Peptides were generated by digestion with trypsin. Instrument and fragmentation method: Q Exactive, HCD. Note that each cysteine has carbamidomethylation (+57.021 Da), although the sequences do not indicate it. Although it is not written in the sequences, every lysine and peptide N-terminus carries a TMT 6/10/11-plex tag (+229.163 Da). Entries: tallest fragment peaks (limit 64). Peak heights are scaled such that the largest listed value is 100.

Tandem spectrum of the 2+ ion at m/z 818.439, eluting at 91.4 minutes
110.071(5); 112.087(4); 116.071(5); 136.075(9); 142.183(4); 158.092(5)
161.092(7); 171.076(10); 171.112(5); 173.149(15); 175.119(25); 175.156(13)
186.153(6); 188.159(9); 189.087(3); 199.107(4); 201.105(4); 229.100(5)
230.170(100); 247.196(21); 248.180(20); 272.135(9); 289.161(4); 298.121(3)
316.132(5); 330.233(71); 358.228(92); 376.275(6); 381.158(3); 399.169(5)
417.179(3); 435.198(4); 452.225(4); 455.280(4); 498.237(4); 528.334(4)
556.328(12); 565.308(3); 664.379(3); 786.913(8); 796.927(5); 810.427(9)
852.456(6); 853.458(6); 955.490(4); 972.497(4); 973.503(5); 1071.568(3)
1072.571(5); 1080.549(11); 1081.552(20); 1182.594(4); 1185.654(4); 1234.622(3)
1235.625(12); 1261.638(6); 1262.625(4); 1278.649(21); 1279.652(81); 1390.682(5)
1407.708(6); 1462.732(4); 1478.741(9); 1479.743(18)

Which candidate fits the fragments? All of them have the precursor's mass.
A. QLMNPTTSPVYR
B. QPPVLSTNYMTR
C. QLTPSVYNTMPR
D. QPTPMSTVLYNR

Choose D, QPTPMSTVLYNR. Matched b and y ions per candidate: 3 for A, 4 for B, 3 for C and 13 for D.

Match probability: 99%
Fragment matches:
175.119  y1
289.161  y2
452.225  y3
565.308  y4
664.379  y5
852.456  y7
1080.549  y9
1278.649  y11
358.228  b1
455.280  b2
556.328  b3
972.497  b7
1071.568  b8
158.092  y1-NH3
272.135  y2-NH3
435.198  y3-NH3
330.233  a1
528.334  a3
298.121  int PMS-H2O
316.132  int PMS
417.179  int TPMS
112.087  imm. R-NH3
136.075  imm. Y
230.170  whole tag
853.458  y7 M+1
973.503  b7 M+1